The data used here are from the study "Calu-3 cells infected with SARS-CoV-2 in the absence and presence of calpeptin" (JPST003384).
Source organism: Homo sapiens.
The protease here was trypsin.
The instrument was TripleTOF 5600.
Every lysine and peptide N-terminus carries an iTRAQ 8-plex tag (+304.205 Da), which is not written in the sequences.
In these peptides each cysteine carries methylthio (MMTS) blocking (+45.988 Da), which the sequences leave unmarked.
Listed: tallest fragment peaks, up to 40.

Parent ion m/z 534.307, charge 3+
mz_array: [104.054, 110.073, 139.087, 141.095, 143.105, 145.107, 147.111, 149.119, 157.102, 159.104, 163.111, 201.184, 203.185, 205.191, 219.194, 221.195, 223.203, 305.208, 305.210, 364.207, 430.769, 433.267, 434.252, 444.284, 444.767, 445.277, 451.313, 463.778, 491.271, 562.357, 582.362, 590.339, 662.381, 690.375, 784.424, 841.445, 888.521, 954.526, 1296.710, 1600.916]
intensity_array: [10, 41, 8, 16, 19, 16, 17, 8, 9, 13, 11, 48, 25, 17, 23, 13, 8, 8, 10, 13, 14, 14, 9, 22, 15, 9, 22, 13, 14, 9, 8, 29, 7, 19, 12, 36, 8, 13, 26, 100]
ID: RLQGEMMK, probability 0.90
Elemental formula: C54[13C]14H121N19[15N]2O18S2 | Backbone bonds with an ion: 3 of 7 | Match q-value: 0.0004 | Protein's organism: Homo sapiens | Observed mass: 1599.899 Da
Assigned peaks:
104.054,immonium M
444.767,b5^2
451.313,y1
582.362,y2
888.521,b5
1600.916,precursor